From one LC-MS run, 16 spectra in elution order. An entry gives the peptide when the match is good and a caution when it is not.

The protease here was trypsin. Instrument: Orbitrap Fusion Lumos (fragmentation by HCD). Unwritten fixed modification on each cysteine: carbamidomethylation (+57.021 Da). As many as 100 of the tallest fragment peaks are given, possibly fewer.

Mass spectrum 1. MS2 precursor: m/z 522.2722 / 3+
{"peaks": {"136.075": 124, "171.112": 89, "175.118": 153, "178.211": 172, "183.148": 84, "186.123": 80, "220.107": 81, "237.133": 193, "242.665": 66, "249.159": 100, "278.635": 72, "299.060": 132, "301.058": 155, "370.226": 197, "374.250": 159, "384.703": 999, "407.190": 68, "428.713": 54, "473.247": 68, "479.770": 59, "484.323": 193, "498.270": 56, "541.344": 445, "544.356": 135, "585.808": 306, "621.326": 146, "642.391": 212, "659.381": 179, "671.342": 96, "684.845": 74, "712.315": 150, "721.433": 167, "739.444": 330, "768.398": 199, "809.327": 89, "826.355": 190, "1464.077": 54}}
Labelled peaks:
y1 +R 175.118
y4 +PVI 484.323
y4++ 242.665
y5 +G 541.344
y6 +T 642.391
y7 +P 739.444
y7++ 370.226
b6 712.315
b7 +N 826.355
y7-H2O 721.433
b7-NH3 809.327
Peptide: NQHGFQNPTGPVIR (prob. 90%)
Mass error: +2.6 ppm | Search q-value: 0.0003

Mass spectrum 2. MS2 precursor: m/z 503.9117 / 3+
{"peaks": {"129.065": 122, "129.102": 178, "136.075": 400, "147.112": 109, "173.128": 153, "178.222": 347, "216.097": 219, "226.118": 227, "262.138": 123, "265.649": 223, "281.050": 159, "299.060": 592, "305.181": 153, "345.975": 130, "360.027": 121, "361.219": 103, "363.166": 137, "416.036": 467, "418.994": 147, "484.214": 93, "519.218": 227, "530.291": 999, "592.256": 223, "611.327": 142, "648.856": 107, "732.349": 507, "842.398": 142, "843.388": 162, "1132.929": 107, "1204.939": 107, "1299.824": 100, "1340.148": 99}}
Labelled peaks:
y1 +K 147.112
y3 +AS 305.181
y5 +PQ 530.291
y5++ 265.649
y7 +SD 732.349
b2 +TN 216.097
b3 +F 363.166
y1-H2O 129.102
y8-H2O 842.398
y8-NH3 843.388
b5-H2O 519.218
int. PQ 226.118
Peptide: TNFSSLQSDPQASK (prob. 90%)
Mass error: +1.7 ppm | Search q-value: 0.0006

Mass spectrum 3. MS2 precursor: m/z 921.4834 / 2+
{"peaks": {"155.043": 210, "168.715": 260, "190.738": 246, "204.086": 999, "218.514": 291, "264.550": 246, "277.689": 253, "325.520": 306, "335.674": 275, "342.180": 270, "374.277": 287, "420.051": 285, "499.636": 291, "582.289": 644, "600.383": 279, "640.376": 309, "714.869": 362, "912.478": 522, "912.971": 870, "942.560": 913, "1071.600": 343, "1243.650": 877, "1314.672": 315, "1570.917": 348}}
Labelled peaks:
y3 +KVK 374.277
y9 942.560
y10 +E 1071.600
y12 +GD 1243.650
y14++ +NA 714.869
b6-NH3 582.289
precursor-H2O++ 912.478
precursor-NH3++ 912.971
Peptide: QITANAGDEPSVVADKVK (prob. 90%)
Mass error: -0.4 ppm | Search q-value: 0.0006

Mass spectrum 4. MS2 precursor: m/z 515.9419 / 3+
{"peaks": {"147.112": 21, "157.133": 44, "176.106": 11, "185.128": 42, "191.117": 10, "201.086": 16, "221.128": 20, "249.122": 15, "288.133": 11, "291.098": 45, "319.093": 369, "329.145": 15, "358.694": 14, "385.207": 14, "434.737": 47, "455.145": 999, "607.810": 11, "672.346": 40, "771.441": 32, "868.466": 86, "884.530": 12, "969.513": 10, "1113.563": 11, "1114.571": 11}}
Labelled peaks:
y1 +K 147.112
y6 672.346
y8 +PV 868.466
y8++ 434.737
y9 +T 969.513
y11 +GS 1113.563
y12++ +T 607.810
b2 +IA 185.128
a2 157.133
y11 isotope 1114.571
Peptide: IAFTGSTPVGSHIMK (prob. 99%)
Mass error: +1.1 ppm | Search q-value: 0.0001

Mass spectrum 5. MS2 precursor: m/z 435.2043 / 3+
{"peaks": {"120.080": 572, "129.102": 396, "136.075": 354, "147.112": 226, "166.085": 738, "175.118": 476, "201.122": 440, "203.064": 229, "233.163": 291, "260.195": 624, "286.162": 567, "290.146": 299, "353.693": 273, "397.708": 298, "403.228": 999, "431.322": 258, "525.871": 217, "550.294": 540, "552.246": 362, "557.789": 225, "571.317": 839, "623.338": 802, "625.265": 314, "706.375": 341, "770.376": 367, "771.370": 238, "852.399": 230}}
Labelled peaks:
y1 +R 175.118
y2 +D 290.146
y3 +L 403.228
y4 +F 550.294
b2 +SD 203.064
b3++ +K 166.085
b5 +MY 625.265
int. KMYE 552.246
imm. F 120.080
imm. Y 136.075
Peptide: SDKMYEFLDR (prob. 99%)
Mass error: -0.3 ppm | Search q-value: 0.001

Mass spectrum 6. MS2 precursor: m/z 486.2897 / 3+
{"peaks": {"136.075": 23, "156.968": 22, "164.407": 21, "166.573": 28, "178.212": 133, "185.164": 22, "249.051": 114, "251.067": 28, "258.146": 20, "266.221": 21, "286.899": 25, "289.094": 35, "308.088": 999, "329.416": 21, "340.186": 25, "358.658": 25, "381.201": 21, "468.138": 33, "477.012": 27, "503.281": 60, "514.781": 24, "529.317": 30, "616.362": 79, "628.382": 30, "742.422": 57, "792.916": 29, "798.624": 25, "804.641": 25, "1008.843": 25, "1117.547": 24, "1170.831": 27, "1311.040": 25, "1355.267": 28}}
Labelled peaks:
y5 503.281
y6 +L 616.362
b5 529.317
b6 +V 628.382
b7 +N 742.422
Peptide: KMLVGVNVLADAVK (prob. 90%)
Mass error: -0.7 ppm | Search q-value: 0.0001

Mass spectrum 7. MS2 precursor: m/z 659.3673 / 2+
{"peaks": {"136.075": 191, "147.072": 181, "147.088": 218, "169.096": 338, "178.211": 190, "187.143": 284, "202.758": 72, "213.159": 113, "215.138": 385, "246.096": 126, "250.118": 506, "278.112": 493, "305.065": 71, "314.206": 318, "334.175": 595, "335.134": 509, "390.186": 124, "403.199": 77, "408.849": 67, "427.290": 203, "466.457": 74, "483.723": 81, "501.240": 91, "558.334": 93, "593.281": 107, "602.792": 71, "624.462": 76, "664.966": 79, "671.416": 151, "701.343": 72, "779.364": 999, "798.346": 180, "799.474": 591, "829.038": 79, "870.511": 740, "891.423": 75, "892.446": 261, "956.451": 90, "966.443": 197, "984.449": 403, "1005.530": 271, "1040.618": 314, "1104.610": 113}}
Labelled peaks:
y5 558.334
y6 +I 671.416
y8 +GA 799.474
y9 +A 870.511
y11 +GL 1040.618
b2 +NY 278.112
b3 +G 335.134
b5-H2O 501.240
a2 250.118
int. YGL 334.175
imm. Y 136.075
Peptide: NYGLAGAIQIAAR (prob. 99%)
Mass error: -0.0 ppm | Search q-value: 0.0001

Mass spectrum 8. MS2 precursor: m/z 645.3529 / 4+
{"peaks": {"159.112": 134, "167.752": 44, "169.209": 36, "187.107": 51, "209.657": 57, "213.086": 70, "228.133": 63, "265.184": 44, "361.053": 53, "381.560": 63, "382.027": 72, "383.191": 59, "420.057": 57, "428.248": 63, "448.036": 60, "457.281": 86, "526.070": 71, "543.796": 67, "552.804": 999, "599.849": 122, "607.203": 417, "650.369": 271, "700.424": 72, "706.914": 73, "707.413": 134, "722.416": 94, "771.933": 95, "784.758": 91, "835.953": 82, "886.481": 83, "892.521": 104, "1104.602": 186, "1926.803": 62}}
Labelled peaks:
y7++ 457.281
y10++ +GID 599.849
y11++ +T 650.369
y12++ +I 706.914
y14++ +EE 835.953
y15++ +T 886.481
b2 +VQ 228.133
Peptide: VQVEHTITEEITGIDIVREQIR (prob. 90%)
Mass error: +2.4 ppm | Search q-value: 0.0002

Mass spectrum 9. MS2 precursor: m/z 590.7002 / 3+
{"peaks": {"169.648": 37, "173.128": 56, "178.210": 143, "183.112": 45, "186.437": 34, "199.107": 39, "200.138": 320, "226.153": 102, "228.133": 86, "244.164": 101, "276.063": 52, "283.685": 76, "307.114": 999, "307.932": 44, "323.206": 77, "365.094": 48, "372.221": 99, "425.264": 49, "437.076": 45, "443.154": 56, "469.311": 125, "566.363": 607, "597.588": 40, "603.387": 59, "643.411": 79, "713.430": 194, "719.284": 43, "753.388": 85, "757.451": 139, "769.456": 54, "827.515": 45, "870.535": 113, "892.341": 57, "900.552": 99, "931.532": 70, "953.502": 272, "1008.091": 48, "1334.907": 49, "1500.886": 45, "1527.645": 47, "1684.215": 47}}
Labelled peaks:
y6 643.411
y7 +N 757.451
y8 +L 870.535
b5 603.387
b8 +PSI 900.552
y2-H2O 200.138
y13-H2O++ 713.430
b7-H2O 769.456
Peptide: VVKLYPSILNQIAIAK (prob. 90%)
Mass error: -1.5 ppm | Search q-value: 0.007

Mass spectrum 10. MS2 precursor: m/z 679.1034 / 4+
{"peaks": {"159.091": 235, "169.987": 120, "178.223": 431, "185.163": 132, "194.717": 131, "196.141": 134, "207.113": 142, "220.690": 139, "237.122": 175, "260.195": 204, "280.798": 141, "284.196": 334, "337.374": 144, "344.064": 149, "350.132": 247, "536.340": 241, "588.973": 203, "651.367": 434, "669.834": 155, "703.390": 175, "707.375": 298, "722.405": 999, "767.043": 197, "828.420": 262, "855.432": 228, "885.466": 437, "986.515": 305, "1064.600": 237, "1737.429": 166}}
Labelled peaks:
y2 +LK 260.195
y4 +YL 536.340
y5 +D 651.367
y6 +A 722.405
y7 +Y 885.466
y8 +T 986.515
b3 +LGI 284.196
b10 1064.600
b12++ +WY 707.375
b16-H2O++ 855.432
int. YAD 350.132
imm. W 159.091
Peptide: LGIVKEHTSVWYADGATYADYLLK (prob. 90%)
Mass error: +1.7 ppm | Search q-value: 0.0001

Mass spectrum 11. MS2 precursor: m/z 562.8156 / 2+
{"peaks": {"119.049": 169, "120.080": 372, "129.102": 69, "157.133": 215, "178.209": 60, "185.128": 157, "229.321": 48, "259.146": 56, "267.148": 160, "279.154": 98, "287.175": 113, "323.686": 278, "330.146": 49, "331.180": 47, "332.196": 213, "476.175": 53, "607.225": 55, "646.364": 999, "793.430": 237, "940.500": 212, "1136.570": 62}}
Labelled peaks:
y5 646.364
y5++ 323.686
y6 +F 793.430
y7 +F 940.500
b2 +AL 185.128
b3 +F 332.196
a2 157.133
imm. F 120.080
Peptide: ALFFPQFVR (prob. 90%)
Mass error: -1.1 ppm | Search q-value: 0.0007

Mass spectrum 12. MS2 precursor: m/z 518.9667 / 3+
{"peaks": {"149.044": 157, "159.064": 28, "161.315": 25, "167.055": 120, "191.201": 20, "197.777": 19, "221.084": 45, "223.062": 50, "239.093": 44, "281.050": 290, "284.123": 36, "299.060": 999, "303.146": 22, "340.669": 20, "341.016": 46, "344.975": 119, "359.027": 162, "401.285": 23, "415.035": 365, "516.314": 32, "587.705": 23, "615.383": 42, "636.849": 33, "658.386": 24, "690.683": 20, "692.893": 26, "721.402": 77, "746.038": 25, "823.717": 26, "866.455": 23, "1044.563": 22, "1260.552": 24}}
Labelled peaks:
y3 +LLR 401.285
y4 +D 516.314
y6 +AA 658.386
y13++ 692.893
y14++ +G 721.402
Peptide: LGLDAALDKAADLLR (prob. 90%)
Mass error: +0.4 ppm | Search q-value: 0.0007

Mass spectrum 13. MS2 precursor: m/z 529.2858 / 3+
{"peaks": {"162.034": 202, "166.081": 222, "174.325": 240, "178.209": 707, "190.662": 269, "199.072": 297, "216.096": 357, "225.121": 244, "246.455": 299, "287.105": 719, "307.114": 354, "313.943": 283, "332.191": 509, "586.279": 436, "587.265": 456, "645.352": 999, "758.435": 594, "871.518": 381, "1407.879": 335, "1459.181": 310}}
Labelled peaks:
y3 +GQK 332.191
y6 +EAI 645.352
y7 +I 758.435
y8 +I 871.518
b5 587.265
b2-H2O 225.121
Peptide: [Acetyl]-SLTNEQIIEAIGQK (prob. 90%)
Mass error: -0.2 ppm | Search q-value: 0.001

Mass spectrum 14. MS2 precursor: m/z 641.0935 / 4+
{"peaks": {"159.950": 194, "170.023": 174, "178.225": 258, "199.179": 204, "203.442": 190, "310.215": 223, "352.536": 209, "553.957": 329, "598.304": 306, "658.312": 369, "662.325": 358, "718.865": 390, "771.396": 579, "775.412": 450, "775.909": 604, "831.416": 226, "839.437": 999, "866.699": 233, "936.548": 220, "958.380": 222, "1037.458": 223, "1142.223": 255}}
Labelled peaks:
y10++ 662.325
y11++ +L 718.865
y12++ +L 775.412
y13++ +Q 839.437
b7 658.312
b8 +L 771.396
y12++ isotope 775.909
Peptide: KGATGENLLQLLECRLDNVVYR (prob. 90%)
Mass error: +0.7 ppm | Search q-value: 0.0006

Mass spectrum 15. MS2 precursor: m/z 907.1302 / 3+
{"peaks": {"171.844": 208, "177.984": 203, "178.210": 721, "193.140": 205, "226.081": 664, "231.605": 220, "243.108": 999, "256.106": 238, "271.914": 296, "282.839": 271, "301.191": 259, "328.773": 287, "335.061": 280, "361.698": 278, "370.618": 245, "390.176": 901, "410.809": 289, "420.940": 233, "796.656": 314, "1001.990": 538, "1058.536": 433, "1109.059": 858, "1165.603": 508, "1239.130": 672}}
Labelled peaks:
y18++ 1001.990
y19++ +L 1058.536
y20++ +T 1109.059
y21++ +L 1165.603
y22++ +F 1239.130
b2 +NQ 243.108
b3 +F 390.176
b2-NH3 226.081
Peptide: NQFLTLTNGAGILTSIFDRYDTMK (prob. 60%); alternatively another sequence or form (prob. 40%)

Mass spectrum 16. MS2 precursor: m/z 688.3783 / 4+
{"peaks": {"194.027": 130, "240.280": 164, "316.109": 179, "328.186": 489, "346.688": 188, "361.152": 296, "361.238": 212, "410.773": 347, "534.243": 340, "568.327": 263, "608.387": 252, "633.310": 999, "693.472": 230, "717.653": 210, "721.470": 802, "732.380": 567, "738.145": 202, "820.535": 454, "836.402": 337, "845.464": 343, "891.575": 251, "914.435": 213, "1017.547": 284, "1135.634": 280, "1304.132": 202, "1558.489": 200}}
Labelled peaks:
y4 534.243
y5 +V 633.310
y6 +V 732.380
y7 +L 845.464
y9 +AT 1017.547
b6 608.387
b7 +I 721.470
b7++ 361.238
b8 +V 820.535
b8++ 410.773
b9 +A 891.575
b11 +ED 1135.634
b11++ 568.327
a7 693.472
Peptide: AGRPLLIVAEDVEGEALATLVVNNMR (prob. 90%)
Mass error: +1.6 ppm | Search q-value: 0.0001